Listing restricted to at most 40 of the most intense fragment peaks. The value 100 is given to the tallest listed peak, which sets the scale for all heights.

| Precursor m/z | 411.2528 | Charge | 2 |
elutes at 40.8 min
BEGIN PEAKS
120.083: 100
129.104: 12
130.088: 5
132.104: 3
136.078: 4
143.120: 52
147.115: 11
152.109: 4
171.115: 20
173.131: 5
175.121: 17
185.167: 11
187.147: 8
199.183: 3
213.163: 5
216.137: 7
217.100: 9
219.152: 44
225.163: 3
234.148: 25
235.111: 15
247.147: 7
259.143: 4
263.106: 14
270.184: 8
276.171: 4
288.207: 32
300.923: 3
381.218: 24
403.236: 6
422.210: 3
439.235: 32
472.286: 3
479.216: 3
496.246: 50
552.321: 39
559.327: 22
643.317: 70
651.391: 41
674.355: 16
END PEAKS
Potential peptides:
1. GIVLYTR (high, 99%)
Formula: C38H64N10O10
Precursor mass error: +12.6 ppm
Matched intensity: 30%
Bond coverage: 5 of 6
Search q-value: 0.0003
Stretches of unproven order: G1-I2
Peak labels: Imm-Y at 136.078, a2 at 143.120, b2 at 171.115, y1 at 175.121, y2-NH3 at 259.143, b3 at 270.184, y2 at 276.171, y3-NH3 at 422.210, y3 at 439.235, y4 at 552.321, y5 at 651.391

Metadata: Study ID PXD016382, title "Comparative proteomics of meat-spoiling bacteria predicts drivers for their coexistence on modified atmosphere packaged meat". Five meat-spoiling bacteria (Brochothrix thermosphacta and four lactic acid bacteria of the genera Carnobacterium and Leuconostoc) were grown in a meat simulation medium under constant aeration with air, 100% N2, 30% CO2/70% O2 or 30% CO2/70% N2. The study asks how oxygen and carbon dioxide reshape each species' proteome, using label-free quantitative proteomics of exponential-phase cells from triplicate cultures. Digestion of the proteins employed trypsin. Data were collected with HCD fragmentation on Q Exactive HF-X.